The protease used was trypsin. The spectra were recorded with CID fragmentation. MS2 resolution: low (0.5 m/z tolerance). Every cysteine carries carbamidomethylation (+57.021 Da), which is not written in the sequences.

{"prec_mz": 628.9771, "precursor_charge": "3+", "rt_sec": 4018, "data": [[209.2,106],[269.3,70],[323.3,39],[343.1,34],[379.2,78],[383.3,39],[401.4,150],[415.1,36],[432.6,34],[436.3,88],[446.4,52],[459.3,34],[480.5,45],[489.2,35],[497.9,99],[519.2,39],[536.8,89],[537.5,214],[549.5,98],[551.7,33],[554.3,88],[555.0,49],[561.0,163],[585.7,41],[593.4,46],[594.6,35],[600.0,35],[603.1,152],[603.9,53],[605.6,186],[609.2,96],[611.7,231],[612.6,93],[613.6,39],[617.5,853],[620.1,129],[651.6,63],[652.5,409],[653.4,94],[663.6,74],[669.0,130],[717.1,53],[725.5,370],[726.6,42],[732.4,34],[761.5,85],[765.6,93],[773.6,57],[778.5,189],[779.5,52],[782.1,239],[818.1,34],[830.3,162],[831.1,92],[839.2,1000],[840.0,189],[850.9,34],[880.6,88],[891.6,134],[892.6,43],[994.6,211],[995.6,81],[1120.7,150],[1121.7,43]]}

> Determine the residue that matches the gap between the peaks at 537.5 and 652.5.
The residue mass of aspartate (D) is 115.0, which matches the gap of 115.0.

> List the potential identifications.
AHNIINDINDIDGTGHR(+10)
Est. probability: 99%
Could also be: none close

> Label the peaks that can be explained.
y15^2 at 839.2, b11^2 at 617.5, y6 at 652.5, y13^2 at 725.5, y14^2 at 782.1, y5 at 537.5, y9 at 994.6, b7 at 778.5, y16^3 at 605.6, b10^2 at 561.0, y15-H2O^2 at 830.3, y11-H2O^2 at 603.1, b10 at 1120.7, b8 at 891.6, y12^2 at 669.0, b2 at 209.2, y9^2 at 497.9, b5 at 549.5, y6 13C at 653.4, y7 at 765.6, b4 at 436.3, y8 at 880.6, y10^2 at 554.3, b7-NH3 at 761.5, y9 13C at 995.6, y3 at 379.2, b6 at 663.6, y5^2 at 269.3, b7 13C at 779.5, y4 at 480.5, b8 13C at 892.6, b10 13C at 1121.7, b3 at 323.3, y7^2 at 383.3

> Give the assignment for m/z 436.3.
The peak at m/z 436.3 belongs to b4, i.e. the first 4 residues (AHNI), charge 1+.

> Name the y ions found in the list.
y3, y4, y5, y6, y7, y8, y9, y10, y12, y13, y14, y15 and y16.

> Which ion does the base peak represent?
Peak m/z 839.2 -> y15^2: the last 15 residues (NIINDINDIDGTGHR), charge 2+.